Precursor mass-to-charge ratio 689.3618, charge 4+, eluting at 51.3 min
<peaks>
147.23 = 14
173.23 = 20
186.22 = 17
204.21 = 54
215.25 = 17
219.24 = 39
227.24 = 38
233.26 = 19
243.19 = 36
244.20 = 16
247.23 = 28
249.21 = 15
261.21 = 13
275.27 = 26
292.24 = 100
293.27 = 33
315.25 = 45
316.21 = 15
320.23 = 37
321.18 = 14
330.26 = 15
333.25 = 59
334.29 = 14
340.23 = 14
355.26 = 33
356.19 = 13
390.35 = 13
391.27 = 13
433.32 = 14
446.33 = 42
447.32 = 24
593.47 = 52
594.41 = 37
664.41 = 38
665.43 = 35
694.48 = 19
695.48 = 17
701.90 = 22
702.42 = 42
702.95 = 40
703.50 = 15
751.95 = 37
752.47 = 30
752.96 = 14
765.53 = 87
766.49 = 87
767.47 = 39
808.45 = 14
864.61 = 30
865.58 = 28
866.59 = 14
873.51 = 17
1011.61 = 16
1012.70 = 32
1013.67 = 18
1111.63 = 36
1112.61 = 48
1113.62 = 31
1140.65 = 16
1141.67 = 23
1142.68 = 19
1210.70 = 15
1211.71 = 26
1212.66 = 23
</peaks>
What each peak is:
147.23: y1
204.21: y2
333.25: y3
446.33: y4
593.47: y5
664.41: y6
765.53: y7
864.61: y8
1011.61: y9
1140.65: y10
292.24: b2
701.90: b12++
1211.71: b21++
186.22: y2-H2O
275.27: b2-NH3
1141.67: b10-H2O
Plausible peptides:
1. YKPEKPEISSENVLEFVTAFIEGK 0.99
Chemical formula: C127H196N28O40; Calculated monoisotopic mass: 2753.4164 Da; Error: +0.6 ppm; Intensity explained: 33%; Cleavages seen: 12 of 23; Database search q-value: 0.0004; Protein match: Protein disulfide-isomerase (LOC551435, A0A7M7SQD3); Protein positions: 325-348; Protein's organism: Apis mellifera; Measured neutral mass: 2753.418 Da; Stretches of unproven order: Y1-K2, P3-N12, V13-L14

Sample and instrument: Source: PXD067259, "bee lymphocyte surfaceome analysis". Organism: Apis mellifera. Recorded for this sample: material: hemocytes; extract: cell-surface tryptic shaving peptides. The sample was digested using trypsin. Mass spectrometer Orbitrap Exploris 240, fragmentation HCD. Fragment tolerance: 0.5 m/z.